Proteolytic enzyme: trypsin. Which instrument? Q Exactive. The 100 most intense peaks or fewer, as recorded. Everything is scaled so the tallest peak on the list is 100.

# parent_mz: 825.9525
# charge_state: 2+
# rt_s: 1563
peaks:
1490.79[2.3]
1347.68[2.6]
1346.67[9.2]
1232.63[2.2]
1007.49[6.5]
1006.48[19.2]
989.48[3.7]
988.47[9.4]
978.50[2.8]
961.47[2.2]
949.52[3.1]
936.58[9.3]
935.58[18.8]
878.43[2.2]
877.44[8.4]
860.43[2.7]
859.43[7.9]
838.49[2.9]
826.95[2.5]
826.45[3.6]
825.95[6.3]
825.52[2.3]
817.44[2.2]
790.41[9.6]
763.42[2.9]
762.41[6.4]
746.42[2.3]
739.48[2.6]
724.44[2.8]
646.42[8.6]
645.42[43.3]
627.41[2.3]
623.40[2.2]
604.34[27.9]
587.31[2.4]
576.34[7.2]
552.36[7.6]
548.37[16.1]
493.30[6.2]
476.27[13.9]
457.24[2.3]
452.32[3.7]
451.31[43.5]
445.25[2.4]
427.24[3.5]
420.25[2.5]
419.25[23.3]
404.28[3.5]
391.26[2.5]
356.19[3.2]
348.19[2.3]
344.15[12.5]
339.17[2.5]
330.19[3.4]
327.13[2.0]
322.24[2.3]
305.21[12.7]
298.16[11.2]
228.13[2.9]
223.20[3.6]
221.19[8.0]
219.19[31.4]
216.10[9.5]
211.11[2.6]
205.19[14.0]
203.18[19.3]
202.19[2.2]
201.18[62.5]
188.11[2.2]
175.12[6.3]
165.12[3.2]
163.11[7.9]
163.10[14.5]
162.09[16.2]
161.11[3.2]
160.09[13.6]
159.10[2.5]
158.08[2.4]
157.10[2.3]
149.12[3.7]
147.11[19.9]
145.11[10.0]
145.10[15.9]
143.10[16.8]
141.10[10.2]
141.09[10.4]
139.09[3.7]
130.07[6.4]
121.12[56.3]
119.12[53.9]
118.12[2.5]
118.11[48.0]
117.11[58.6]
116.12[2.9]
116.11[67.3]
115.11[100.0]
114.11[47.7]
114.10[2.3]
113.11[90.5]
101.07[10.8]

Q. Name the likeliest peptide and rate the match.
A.
- [+304.2054]-NGQWSEPPK[+304.2054], 0.99

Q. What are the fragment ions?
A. 101.07 is imm Q, 113.11 is reporter, 114.10 is reporter, 114.11 is reporter, 115.11 is reporter, 116.11 is reporter, 116.12 is reporter, 117.11 is reporter, 118.11 is reporter, 118.12 is reporter, 119.12 is reporter, 121.12 is reporter, 305.21 is cleaved tag, 391.26 is a1, 419.25 is b1, 451.31 is y1, 452.32 is y1 iso1, 476.27 is b2, 548.37 is y2, 576.34 is a3, 587.31 is b3-NH3, 604.34 is b3, 627.41 is y3-H2O, 645.42 is y3, 646.42 is y3 iso1, 762.41 is a4, 763.42 is a4 iso1, 790.41 is b4, 817.44 is prec-NH3^2, 825.95 is prec^2, 826.45 is prec^2 iso1, 859.43 is b5-H2O, 860.43 is b5-H2O iso1, 877.44 is b5, 988.47 is b6-H2O, 989.48 is b6-H2O iso1, 1006.48 is b6, 1007.49 is b6 iso1

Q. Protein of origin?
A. Complement factor H-related protein 1 (CFHR1, Q03591), residues 253 to 261 (other genes whose proteins hold it: 2).

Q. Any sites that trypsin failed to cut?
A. It has none.